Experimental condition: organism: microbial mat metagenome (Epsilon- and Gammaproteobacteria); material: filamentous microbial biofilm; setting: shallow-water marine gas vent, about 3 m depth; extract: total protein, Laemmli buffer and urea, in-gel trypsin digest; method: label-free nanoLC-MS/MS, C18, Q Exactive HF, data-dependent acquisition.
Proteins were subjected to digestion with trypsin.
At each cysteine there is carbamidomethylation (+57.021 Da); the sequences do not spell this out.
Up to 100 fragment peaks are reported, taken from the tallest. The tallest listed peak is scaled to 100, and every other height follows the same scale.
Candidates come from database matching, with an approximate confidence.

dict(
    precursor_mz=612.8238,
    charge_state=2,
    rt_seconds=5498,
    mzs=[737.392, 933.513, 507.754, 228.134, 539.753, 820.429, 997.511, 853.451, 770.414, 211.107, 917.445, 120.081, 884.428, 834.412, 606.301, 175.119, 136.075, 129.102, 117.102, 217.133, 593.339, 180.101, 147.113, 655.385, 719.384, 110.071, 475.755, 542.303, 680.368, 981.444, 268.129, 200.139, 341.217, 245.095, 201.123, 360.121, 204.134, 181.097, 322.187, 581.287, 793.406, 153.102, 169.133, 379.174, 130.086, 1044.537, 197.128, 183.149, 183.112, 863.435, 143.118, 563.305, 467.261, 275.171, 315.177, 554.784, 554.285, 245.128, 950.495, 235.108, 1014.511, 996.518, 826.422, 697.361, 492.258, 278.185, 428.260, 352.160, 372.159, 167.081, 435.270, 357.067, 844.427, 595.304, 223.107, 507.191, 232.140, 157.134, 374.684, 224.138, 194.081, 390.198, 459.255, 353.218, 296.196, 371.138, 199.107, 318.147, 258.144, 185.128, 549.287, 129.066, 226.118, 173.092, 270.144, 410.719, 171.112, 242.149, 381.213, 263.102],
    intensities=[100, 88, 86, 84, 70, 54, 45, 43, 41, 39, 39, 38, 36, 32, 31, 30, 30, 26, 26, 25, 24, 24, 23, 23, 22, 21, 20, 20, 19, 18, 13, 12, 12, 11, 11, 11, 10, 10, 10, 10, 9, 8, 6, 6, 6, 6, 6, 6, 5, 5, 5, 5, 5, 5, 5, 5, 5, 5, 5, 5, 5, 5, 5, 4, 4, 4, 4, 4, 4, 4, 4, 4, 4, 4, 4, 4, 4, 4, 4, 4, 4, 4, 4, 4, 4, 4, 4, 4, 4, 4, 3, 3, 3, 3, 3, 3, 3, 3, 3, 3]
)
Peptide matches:
  VQLM(+15.99)GSGTIFR: 0.99
Elemental formula: C53H89N15O16S
Calculated monoisotopic mass: 1223.6332 Da
Mass error: -0.2 ppm
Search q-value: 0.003
Measured neutral mass: 1223.633 Da
Order taken from the database: V1-Q2, G7-T8
Assignments:
ion	m/z
immonium F	120.081
y1	175.119
a2	200.139
b2-17	211.107
b2	228.134
int. LM(+15.99)G	318.147
y2	322.187
b3	341.217
y3	435.270
y10-18^2	554.285
y10-18^2 iso1	554.784
y5	593.339
y6	680.368
y7-18	719.384
y7	737.392
y8-64	820.429
y8	884.428
y9-64	933.513
y9	997.511